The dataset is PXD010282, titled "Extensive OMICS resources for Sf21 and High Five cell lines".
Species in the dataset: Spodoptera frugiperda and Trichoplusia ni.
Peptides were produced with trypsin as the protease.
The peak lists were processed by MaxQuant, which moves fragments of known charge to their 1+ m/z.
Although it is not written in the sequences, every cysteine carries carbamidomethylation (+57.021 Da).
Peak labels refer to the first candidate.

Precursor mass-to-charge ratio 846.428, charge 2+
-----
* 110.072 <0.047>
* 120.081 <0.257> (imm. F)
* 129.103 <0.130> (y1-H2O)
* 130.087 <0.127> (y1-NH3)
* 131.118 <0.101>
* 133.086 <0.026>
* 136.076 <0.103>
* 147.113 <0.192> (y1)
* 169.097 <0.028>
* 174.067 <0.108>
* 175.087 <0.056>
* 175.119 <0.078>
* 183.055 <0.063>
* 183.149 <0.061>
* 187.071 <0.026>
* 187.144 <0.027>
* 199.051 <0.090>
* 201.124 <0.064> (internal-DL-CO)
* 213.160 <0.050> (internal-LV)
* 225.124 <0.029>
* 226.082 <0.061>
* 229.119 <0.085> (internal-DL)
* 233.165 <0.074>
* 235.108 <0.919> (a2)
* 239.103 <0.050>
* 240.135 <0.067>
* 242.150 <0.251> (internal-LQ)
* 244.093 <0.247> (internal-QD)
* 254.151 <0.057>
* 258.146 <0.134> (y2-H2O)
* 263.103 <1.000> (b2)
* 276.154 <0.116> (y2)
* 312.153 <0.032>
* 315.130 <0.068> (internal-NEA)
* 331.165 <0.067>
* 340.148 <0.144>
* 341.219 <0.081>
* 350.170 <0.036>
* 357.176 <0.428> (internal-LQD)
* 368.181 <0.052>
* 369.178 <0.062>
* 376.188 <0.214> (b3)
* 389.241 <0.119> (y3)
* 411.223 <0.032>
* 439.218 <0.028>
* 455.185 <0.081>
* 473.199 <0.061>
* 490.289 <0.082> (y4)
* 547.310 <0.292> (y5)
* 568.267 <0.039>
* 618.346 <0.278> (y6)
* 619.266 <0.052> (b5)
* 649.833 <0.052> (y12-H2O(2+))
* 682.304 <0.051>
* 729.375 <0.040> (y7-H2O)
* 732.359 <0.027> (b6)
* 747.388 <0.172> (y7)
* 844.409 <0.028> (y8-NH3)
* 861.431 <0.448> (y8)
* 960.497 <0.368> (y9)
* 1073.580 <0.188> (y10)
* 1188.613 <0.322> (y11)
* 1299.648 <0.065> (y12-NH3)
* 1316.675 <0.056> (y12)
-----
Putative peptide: DFLQDLVNEAGTLEK (0.99)
Calculated mass: 1690.8414 Da
Intensity explained: 78%
Observed mass: 1690.841 Da
Residues whose order the peaks leave open: D1-F2